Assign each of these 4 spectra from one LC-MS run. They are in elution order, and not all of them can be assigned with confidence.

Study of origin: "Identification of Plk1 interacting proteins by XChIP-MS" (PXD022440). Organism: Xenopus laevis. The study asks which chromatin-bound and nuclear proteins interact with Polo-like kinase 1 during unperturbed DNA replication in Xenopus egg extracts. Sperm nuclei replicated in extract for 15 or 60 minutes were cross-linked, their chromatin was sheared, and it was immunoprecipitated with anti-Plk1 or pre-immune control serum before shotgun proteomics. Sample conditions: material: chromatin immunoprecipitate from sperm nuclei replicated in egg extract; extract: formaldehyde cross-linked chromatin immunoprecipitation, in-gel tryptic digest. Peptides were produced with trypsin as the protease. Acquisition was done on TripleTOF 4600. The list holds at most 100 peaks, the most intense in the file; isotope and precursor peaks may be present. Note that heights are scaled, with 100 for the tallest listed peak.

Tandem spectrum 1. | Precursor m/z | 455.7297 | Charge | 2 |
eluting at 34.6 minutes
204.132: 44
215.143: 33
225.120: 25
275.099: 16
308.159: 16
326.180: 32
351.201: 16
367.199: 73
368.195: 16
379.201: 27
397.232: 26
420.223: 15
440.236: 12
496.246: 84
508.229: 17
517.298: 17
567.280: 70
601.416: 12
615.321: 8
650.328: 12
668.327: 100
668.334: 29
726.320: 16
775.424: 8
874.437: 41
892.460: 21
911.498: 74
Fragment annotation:
y(6)	668.33
y(4)	496.25
y(3)	367.20
y(5)	567.28
a(2)	215.14
Best hit: ELTAEYGK
Certainty: near certain, 98%
Elemental formula: C40H63N9O15 | Precursor mass error: +0.5 ppm | Protein match: Enoyl-CoA hydratase domain-containing protein 3, mitochondrial (echdc3, A9JS71) | Residues: 104-111 | Precursor neutral mass: 909.445 Da

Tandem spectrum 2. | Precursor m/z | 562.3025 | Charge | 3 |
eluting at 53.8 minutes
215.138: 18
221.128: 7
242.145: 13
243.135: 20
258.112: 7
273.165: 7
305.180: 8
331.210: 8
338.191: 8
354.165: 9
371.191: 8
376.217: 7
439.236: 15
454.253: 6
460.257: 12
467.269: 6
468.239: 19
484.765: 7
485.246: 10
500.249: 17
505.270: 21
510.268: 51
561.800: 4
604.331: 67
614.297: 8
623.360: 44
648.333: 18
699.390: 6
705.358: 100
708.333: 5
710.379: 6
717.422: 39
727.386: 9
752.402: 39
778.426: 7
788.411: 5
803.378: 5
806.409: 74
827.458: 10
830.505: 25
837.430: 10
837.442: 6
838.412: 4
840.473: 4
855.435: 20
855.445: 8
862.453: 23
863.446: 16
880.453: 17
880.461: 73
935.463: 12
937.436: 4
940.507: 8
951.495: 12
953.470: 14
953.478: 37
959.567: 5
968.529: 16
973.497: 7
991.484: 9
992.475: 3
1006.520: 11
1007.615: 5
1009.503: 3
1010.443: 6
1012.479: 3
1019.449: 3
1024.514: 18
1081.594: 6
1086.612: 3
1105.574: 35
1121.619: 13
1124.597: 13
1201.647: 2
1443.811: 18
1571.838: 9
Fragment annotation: nothing assigned
Best hit: not identified
Precursor neutral mass: 1683.886 Da

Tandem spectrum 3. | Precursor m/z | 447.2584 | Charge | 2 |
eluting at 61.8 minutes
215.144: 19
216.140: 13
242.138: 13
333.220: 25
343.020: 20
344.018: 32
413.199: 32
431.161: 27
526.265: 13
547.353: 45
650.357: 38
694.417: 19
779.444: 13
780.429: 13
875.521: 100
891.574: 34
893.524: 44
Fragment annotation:
y(5)	547.35
y(3)	333.22
y(6)	694.42
Best hit: QAFTLVSK
Certainty: likely, 75%
Precursor neutral mass: 892.502 Da

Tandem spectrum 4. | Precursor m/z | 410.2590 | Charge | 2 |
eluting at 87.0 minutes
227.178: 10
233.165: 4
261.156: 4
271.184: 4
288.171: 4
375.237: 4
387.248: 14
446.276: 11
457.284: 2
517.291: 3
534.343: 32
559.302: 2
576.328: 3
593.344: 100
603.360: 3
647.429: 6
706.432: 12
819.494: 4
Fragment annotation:
y(5)	593.34
y(6)	706.43
y(4)	446.28
b(2)	227.18
y(3)	375.24
y(5)-H2O^2	288.17
Best hit: IIFASLR
Certainty: very likely, 90%
Elemental formula: C39H66N10O9 | Precursor mass error: +2.5 ppm | Protein match: Albumin-like (LOC121403141, A0A1L8HVA3) | Residues: 205-211 | Precursor neutral mass: 818.503 Da